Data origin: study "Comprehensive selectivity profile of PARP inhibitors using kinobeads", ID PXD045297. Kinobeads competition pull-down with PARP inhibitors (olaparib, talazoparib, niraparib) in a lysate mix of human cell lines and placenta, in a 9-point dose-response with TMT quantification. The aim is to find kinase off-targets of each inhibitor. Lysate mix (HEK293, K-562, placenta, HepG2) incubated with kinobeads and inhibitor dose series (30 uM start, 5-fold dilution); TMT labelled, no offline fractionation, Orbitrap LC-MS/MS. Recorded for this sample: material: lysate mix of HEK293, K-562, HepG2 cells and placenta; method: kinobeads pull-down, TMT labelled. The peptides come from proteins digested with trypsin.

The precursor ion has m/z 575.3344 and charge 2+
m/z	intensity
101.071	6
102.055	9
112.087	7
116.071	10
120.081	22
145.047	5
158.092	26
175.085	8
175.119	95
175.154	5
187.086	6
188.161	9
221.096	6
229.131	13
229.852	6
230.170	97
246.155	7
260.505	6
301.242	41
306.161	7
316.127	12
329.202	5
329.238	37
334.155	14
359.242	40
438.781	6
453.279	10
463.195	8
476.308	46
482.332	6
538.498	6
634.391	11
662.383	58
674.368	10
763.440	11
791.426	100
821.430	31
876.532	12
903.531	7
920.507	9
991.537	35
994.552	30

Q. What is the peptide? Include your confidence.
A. [+229.1629]-VFWEIAR (secure)

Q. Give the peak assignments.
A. imm. E 102.055, imm. R-17 112.087, imm. F 120.081, y1-17 158.092, y1 175.119, y2-17 229.131, tag ion 230.170, y2 246.155, a1 301.242, int(FW-28) 306.161, int(WE) 316.127, b1 329.238, int(FW) 334.155, y3 359.242, int(FWE) 463.195, b2 476.308, a3 634.391, b3 662.383, y5 674.368, b4 791.426, y6 821.430